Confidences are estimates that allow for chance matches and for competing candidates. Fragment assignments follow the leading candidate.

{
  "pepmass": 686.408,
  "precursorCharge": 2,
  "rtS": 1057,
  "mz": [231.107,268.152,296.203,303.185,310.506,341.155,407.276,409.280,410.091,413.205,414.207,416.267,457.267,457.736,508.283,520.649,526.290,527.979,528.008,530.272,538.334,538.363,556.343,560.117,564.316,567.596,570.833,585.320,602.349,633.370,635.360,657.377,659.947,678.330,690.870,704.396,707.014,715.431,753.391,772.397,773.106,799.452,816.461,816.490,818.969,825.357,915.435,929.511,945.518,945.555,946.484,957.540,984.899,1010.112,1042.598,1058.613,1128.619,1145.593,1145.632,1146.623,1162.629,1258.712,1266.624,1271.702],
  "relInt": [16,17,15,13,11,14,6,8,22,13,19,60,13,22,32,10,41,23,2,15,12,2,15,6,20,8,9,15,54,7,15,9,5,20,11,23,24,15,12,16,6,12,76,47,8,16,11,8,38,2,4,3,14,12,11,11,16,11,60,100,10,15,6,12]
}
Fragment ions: 303.185: y2 +QR, 416.267: y3 +L, 602.349: y4 +W, 715.431: y5 +L, 816.461: y6 +T, 945.518: y7 +E, 1058.613: y8 +L, 1145.632: y9 +S, 1258.712: y10 +L, 556.343: b5, 657.377: b6 +T, 585.320: y4-NH3, 799.452: y6-NH3, 1128.619: y9-NH3, 564.316: y9-H2O^2, 296.203: b3-H2O, 409.280: b4-H2O, 538.334: b5-H2O, 457.267: internal-LETL
Top hit: LLSLETLWLQR [confident]
Modifications: none
Formula: C64H106N16O17
Calculated mass: 1370.7922 Da
Explained intensity: 40%
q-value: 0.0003
Residues the ladder does not order: Q10-R11

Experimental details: Enzyme used for proteolysis: trypsin.